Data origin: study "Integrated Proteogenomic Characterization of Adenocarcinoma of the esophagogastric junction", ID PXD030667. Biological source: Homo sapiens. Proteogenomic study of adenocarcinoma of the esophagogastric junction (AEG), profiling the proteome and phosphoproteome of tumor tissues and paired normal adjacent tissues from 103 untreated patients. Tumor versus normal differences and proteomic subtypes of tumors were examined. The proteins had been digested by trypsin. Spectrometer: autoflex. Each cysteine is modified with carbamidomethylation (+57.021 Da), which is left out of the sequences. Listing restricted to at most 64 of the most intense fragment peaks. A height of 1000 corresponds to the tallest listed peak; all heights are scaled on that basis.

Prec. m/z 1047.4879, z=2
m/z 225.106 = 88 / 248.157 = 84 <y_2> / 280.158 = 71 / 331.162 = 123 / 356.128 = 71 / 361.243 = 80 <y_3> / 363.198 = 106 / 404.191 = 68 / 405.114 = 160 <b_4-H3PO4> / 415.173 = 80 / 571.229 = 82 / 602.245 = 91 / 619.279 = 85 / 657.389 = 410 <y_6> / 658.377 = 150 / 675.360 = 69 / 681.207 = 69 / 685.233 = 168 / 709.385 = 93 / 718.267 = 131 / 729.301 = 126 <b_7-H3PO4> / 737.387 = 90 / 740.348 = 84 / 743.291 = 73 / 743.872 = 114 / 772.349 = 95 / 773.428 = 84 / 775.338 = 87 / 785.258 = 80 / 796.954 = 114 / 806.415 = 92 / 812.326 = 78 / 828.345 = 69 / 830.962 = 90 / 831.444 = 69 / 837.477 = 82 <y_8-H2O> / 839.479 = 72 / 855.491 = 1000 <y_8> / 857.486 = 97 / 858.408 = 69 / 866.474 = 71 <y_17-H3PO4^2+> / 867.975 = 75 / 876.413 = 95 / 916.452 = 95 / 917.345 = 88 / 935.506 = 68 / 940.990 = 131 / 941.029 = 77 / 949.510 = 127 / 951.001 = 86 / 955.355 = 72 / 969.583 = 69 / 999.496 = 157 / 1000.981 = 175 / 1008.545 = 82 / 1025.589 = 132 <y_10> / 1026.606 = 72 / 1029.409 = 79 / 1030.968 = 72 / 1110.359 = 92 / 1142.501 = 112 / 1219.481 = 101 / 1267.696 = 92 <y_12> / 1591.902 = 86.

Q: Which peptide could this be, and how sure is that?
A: S(ph)PAS(ph)PLNNQGIPTPAQLTK
ID confidence: 0.99

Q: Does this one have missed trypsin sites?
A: None.

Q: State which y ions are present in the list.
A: y2, y3, y6, y8, y10 and y12.